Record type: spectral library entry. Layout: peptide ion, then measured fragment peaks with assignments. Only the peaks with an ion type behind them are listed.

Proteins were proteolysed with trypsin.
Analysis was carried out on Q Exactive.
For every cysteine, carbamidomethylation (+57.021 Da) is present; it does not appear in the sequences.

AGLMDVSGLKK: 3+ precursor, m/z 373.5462
84.082 10 K-NH3 immonium
86.097 100 L/I immonium
101.072 7 a2
104.054 30 M immonium
129.067 12 b2
129.103 35 y1-H2O
130.087 17 y1-NH3
147.114 88 y1
242.151 9 b3
275.209 7 y2
439.247 11 y8 2+
445.315 6 y4
532.348 19 y5
631.418 12 y6
746.445 26 y7
877.488 13 y8
Chance of being right: 95%

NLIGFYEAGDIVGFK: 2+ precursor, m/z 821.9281
120.081 21 F immonium
129.103 17 y1-H2O
130.087 9 y1-NH3
136.076 19 Y immonium
147.113 20 y1
200.140 100 a2
228.135 84 b2
293.114 6 internal YE
294.182 3 y2
318.183 5 internal IGF
323.209 4 b3-H2O
324.193 5 b3-NH3
341.219 42 b3
351.203 17 y3
381.214 3 b4-NH3
398.241 9 b4
450.272 17 y4
497.204 3 internal GFYE
563.358 15 y5
735.408 20 y7
806.444 29 y8
917.477 6 y9-H2O
935.488 27 y9
1098.551 45 y10
1245.617 16 y11
1302.640 77 y12
1415.727 17 y13
Chance of being right: 99%

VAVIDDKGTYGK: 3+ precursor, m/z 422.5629
88.040 11 D immonium
129.103 54 y1-H2O
130.087 9 y1-NH3
136.076 4 Y immonium
143.119 100 a2
147.114 17 y1
171.114 72 b2
185.166 45 internal VI-CO
204.135 19 y2
213.160 14 internal VI
229.119 7 internal ID
367.201 9 y3
384.699 17 y7 2+
442.213 21 y8 2+
468.248 4 y4
498.756 49 y9 2+
525.270 26 y5
548.290 22 y10 2+
583.810 22 y11 2+
653.366 15 y6
768.394 17 y7
865.408 8 y8-H2O
883.419 63 y8
996.505 33 y9
Chance of being right: 99%